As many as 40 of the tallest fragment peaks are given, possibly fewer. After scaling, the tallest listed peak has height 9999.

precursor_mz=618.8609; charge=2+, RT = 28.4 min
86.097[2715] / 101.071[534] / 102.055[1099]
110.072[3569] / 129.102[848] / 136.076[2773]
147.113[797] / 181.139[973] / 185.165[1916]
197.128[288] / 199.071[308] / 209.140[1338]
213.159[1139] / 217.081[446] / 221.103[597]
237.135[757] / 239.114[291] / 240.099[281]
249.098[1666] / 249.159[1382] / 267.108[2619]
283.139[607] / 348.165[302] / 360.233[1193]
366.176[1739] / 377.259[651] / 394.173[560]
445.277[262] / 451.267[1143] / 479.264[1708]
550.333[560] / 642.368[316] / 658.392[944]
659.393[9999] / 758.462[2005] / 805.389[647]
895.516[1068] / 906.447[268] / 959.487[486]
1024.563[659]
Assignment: LVEHVPGQPVR(+6)
Probability: 0.99
Mods: a heavy SILAC label on R11 | Elemental formula: C49[13C]6H91N17O15 | Theoretical neutral mass: 1235.7082 Da | Share of listed intensity explained: 78% | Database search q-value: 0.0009 | Protein: Laminin subunit alpha-2 (LAMA2, P24043) | Species: Homo sapiens | Observed mass: 1235.707 Da
Explained peaks: 181.139 [y1]; 377.259 [y3]; 659.393 [y6]; 758.462 [y7]; 895.516 [y8]; 1024.563 [y9]; 213.159 [b2]; 479.264 [b4]; 360.233 [y3-NH3]; 642.368 [y6-NH3]; 185.165 [a2]; 451.267 [a4]; 197.128 [int. VP]; 209.140 [int. HV-CO]; 237.135 [int. HV]; 239.114 [int. EH-CO]; 249.098 [int. EH-H2O]; 267.108 [int. EH]; 283.139 [int. PGQ]; 348.165 [int. VEH-H2O]; 366.176 [int. VEH]; 86.097 [Imm-L/I]; 101.071 [Imm-Q]; 102.055 [Imm-E]; 110.072 [Imm-H]

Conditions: Taxonomy: Homo sapiens. Cryo-milled skin was extracted step-wise into a cellular fraction (NaCl/CHAPS), a soluble ECM fraction (chaotrope) and an insoluble ECM fraction (CNBr digest). Each fraction was digested by FASP with trypsin and analysed by nanoLC C18 120-min gradient on an LTQ Orbitrap Velos with top-20 CID. Recorded for this sample: material: skin, hip; extract: cellular fraction (NaCl/CHAPS). Proteins were cut into peptides with trypsin. Instrument of acquisition: LTQ Orbitrap Velos.